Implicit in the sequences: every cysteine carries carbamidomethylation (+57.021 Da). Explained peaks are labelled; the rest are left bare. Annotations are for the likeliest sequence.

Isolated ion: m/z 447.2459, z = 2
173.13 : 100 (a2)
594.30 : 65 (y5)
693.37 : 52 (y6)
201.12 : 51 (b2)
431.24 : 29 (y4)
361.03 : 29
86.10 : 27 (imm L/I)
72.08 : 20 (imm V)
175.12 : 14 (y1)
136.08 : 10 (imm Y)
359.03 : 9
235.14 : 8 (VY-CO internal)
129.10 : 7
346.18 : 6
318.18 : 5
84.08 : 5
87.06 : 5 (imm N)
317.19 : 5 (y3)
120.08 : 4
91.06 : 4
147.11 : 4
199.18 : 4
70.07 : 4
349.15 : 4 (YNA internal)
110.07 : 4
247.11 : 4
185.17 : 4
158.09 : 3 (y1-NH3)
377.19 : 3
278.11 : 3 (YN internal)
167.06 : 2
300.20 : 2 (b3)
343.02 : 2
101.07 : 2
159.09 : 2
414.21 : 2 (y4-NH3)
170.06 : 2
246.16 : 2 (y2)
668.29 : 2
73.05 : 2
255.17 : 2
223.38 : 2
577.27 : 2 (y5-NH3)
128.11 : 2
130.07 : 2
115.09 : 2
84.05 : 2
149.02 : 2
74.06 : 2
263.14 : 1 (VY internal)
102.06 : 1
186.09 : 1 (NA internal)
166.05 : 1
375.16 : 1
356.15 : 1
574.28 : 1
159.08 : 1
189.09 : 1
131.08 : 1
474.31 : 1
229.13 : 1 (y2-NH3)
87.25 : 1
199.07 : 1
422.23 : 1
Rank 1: SLVYNAAR [very high]
Chemical formula: C39H64N12O12
Calculated mass: 892.4767 Da
Precursor mass error: +0.7 ppm
Bonds covered: 6 of 7
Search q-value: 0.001
Measured neutral mass: 892.477 Da
Order taken from the database: S1-L2

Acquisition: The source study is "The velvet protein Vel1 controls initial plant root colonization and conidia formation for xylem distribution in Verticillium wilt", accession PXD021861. Sample from Verticillium dahliae JR2. The sample: strain: JR2; material: mycelium; medium: potato dextrose medium; time: 72 h growth; extract: GFP-Trap affinity pull-down. Digest: trypsin. MS/MS acquired on Q Exactive HF. The peak lists were processed by MaxQuant, which moves fragments of known charge to their 1+ m/z.